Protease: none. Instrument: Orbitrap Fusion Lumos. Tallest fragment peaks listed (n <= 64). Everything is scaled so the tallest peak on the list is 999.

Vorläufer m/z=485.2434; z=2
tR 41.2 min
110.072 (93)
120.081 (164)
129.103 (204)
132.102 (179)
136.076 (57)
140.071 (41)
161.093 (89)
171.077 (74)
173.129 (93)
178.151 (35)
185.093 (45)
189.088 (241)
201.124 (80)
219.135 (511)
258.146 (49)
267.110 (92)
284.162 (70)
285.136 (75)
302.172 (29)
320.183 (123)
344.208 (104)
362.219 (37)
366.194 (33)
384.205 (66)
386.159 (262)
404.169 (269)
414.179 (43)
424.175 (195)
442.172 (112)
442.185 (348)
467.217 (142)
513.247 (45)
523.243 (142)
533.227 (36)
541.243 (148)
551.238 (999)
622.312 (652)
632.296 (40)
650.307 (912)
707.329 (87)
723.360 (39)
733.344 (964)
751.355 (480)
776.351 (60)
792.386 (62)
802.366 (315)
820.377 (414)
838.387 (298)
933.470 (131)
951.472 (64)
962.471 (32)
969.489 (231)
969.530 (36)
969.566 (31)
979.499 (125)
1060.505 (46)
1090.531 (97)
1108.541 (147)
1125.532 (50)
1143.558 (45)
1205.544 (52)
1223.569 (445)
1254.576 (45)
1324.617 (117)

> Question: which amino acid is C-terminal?
L/I, leucine or isoleucine.

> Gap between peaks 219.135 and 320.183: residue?
Peak-to-peak difference 101.048; matches threonine (T), residue mass 101.048.

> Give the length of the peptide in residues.
It has 8 residues.

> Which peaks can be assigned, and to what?
132.10: y1 | 219.14: y2 | 320.18: y3 | 267.11: b2 | 404.17: b3 | 551.24: b4 | 650.31: b5 | 751.36: b6 | 838.39: b7 | 201.12: y2-18 | 302.17: y3-18 | 386.16: b3-18 | 533.23: b4-18 | 632.30: b5-18 | 733.34: b6-18 | 820.38: b7-18 | 523.24: a4 | 622.31: a5 | 723.36: a6 | 969.49: precursor | 161.09: internal TS-28 | 171.08: internal TS-18 | 189.09: internal TS | 285.14: internal HF | 384.21: internal HFV | 414.18: internal EHF | 513.25: internal EHFV | 110.07: imm(H) | 120.08: imm(F)

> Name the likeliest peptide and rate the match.
HEHFVTSL
Estimated confidence: 99%

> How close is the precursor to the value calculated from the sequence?
That is an error of +0.7 ppm, since the calculated m/z is 485.2431.

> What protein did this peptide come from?
Platelet-activating factor acetylhydrolase IB subunit beta (PAFAH1B1, P43034), residues 379 to 386.

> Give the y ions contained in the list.
y1, y2 and y3.